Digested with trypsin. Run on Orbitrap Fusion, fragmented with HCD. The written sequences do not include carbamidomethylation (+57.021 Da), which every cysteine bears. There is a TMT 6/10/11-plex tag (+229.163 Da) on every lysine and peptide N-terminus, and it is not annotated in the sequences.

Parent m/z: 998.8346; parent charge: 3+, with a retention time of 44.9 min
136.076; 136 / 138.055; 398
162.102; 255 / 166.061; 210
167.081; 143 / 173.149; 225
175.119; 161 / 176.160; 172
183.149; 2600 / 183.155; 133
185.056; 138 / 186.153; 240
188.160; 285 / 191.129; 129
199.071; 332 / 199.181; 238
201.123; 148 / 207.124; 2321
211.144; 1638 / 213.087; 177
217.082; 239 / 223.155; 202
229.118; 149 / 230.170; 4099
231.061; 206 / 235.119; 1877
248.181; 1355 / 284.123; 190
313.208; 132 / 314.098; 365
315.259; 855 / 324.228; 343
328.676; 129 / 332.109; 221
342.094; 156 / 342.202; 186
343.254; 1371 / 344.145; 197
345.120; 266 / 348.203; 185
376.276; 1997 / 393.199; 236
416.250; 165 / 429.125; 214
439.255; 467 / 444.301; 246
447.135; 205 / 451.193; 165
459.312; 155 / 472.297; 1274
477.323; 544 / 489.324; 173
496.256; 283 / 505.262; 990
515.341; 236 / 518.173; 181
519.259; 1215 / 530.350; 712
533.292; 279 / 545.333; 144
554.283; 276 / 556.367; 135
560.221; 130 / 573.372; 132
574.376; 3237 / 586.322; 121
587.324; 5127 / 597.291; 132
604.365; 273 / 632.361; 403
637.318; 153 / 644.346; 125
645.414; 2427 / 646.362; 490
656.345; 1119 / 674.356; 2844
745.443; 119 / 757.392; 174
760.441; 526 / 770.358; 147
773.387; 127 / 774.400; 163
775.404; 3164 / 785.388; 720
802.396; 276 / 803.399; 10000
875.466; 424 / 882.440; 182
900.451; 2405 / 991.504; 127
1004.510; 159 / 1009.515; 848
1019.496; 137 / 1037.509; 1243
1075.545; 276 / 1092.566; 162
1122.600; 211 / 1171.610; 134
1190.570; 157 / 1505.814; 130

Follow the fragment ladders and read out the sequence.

Charge 3+ and m/z 998.8346 put the neutral mass of the precursor at 2993.482 Da.

y ladder, starting at 19.018 for water plus a proton, read from the C-terminus:
y1 376.276: +357.258 = K(+229.16)
y2 477.323: +101.047 = T
y3 574.376: +97.053 = P
y4 645.414: +71.038 = A
y5 760.441: +115.027 = D
y6 875.466: +115.025 = D
y7 1004.510: +129.044 = E
y8 1075.545: +71.035 = A
y9 1190.570: +115.025 = D
Step from the last y ion to MH+: 1803.92 = an unresolved gap

The b series goes from the N-terminus, and its starting value is a proton (1.007):
b1 343.254: +342.247 = L/I with the terminal +229.16
b2 472.297: +129.043 = E
b3 587.324: +115.027 = D
b4 674.356: +87.032 = S
b5 803.399: +129.043 = E
b6 900.451: +97.052 = P
b7 1037.509: +137.058 = H

The complement of y 1190.570 lies 767.42 from b 1037.509: an unresolved gap

Partial sequence: LEDSEPH[gap 767.42]DAEDDAPTK. Read L as L or I.

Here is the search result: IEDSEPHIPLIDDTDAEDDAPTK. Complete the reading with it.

767.42 = IPLIDDT (calculated 767.407)
Calculated mass 2993.476 Da; observed 2993.482 Da.

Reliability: 0.99
Peak assignments: IP-CO internal = 183.149; SE-H2O internal = 199.071; ID-CO internal = 201.123; PH-CO internal = 207.124; IP internal = 211.144; SE internal = 217.082; ID internal = 229.118; intact tag = 230.170; DD internal = 231.061; PH internal = 235.119; DAP internal = 284.123; EDS-H2O internal = 314.098; a1 = 315.259; IPL internal = 324.228; EDS internal = 332.109; LID internal = 342.202; b1 = 343.254; IDD internal = 344.145; PHI internal = 348.203; y1 = 376.276; PLID internal = 439.255; a2 = 444.301; DDTD internal = 447.135; SEPH internal = 451.193; y2-H2O = 459.312; b2 = 472.297; y2 = 477.323; b7^2 = 519.259; PLIDD internal = 554.283; y3-H2O = 556.367; y3 = 574.376; b3 = 587.324; y4 = 645.414; a4 = 646.362; b4-H2O = 656.345; b4 = 674.356; y5 = 760.441; a5 = 775.404; b5-H2O = 785.388; b5 = 803.399; y6 = 875.466; b6-H2O = 882.440; b6 = 900.451; y7 = 1004.510; a7 = 1009.515; b7-H2O = 1019.496; b7 = 1037.509; y8 = 1075.545; y9 = 1190.570